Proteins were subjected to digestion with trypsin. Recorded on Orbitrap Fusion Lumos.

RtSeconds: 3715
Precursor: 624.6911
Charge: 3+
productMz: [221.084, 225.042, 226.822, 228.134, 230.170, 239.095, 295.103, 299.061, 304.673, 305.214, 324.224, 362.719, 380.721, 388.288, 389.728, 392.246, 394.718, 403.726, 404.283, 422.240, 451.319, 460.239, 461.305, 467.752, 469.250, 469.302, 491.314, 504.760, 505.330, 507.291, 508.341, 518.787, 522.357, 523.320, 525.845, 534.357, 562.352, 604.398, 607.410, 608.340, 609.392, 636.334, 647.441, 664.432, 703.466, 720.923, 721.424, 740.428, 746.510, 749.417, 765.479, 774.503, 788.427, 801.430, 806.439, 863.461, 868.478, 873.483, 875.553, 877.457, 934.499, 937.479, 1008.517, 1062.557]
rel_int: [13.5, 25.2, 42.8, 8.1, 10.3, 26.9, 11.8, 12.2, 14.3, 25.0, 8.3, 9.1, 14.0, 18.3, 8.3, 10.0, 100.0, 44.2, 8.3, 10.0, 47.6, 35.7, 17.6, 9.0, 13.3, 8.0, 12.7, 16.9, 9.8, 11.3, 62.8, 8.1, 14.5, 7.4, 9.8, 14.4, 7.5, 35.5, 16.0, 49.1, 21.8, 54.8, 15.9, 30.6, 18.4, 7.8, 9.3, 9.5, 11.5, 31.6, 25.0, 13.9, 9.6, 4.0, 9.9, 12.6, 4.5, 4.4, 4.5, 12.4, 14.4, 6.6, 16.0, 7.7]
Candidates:
1) (tmtpro)-VGM(ox)PTMAVTGVGK(tmtpro) - secure
Elemental formula: C69[13C]14H144N16[15N]4O23S2; Calculated monoisotopic mass: 1871.0506 Da; Bond coverage: 11 of 12; Measured neutral mass: 1871.051 Da
Explained peaks:
508.341,y2
608.340,b3
451.319,y1
664.432,y4
765.479,y5
305.214,intact tag
461.305,b2
1008.517,b7
607.410,y3
491.314,y2-NH3
806.439,b5
788.427,b5-H2O
404.283,b1
937.479,b6
873.483,b6-CH4SO
Likely also present: (tmtpro)-SVIVATQQMSAK(tmtpro) (3+), giving y2 522.357, b3 604.398, y3 609.392, b4 703.466, y4 740.428, b5 774.503, b6 875.553